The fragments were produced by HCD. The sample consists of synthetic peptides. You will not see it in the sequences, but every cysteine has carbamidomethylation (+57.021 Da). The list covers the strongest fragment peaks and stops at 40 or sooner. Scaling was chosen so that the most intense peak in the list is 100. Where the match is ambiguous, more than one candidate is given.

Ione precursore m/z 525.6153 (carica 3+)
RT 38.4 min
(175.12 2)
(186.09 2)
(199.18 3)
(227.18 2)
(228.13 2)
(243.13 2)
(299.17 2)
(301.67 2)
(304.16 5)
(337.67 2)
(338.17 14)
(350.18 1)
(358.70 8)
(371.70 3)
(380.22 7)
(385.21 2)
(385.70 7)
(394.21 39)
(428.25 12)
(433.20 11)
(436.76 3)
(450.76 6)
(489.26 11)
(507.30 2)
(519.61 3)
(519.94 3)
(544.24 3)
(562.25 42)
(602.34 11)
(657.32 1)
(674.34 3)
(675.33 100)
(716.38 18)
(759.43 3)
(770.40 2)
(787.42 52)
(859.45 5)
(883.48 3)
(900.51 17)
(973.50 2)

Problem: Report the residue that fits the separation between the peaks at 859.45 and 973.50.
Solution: Taking the difference yields 114.05, in agreement with asparagine (N), residue mass 114.04.

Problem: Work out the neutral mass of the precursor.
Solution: Take the m/z, subtract 1.00728, multiply what remains by 3, and you get 1573.824 Da.

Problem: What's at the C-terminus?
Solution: Arginine, i.e. R.

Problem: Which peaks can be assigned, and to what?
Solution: y1 +R (175.12); y2 +E (304.16); y3 +E (433.20); y4 +E (562.25); y5 +I (675.33); y5^2+ (338.17); y7 +AI (859.45); y8 +N (973.50); b4 (489.26); b5 +I (602.34); b5^2+ (301.67); b6 +N (716.38); b6^2+ (358.70); b7 +A (787.42); b7^2+ (394.21); b8 +I (900.51); b8^2+ (450.76); b9^2+ +I (507.30); y4-H2O (544.24); y5-H2O (657.32); b6-NH3^2+ (350.18); b7-NH3 (770.40); b7-H2O^2+ (385.21); b7-NH3^2+ (385.70); b8-NH3 (883.48); a7 (759.43); parent-H2O^3+ (519.61); parent-NH3^3+ (519.94); QG internal (186.09); II-CO internal (199.18); II internal (227.18); IN internal (228.13); IE internal (243.13); INA internal (299.17)

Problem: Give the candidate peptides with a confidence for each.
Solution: RQGFINAIIEEER (0.99)

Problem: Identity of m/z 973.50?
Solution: The identity of the m/z 973.50 peak is y8: the last 8 residues (NAIIEEER), charge 1+.